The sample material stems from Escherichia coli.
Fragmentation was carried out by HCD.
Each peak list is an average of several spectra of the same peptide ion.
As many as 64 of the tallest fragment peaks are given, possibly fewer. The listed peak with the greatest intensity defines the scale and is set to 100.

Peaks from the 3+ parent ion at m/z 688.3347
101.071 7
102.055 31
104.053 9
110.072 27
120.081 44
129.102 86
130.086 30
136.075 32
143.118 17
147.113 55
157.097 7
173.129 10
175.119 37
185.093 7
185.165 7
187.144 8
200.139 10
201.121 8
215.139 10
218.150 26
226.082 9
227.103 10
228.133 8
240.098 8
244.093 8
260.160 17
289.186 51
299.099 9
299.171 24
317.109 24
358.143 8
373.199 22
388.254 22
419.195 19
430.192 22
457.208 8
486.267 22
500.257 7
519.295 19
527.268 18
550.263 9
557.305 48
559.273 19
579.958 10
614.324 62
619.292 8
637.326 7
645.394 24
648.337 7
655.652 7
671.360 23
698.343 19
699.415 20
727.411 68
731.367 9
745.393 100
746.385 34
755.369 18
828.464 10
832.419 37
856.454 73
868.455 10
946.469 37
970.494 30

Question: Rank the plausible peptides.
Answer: RATIDGLENM[Oxidation]NSPEMVAAK, 0.99

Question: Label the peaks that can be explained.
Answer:
  147.113 y1
  218.150 y2
  289.186 y3
  388.254 y4
  519.295 y5
  648.337 y6
  745.393 y7
  373.199 y7++
  832.419 y8
  946.469 y9
  557.305 b5
  614.324 b6
  727.411 b7
  856.454 b8
  970.494 b9
  559.273 b10++
  129.102 y1-H2O
  130.086 y1-NH3
  200.139 y2-H2O
  201.121 y2-NH3
  550.263 b10-H2O++
  699.415 a7
  828.464 a8
  157.097 internal SP-CO
  185.093 internal SP
  187.144 internal TI-CO
  215.139 internal TI
  226.082 internal EN-H2O
  227.103 internal PE
  244.093 internal EN
  358.143 internal PEM
  457.208 internal PEMV
  102.055 imm E
  104.053 imm M
  746.385 y7 M+1

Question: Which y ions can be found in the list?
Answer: y1, y2, y3, y4, y5, y6, y7, y8 and y9.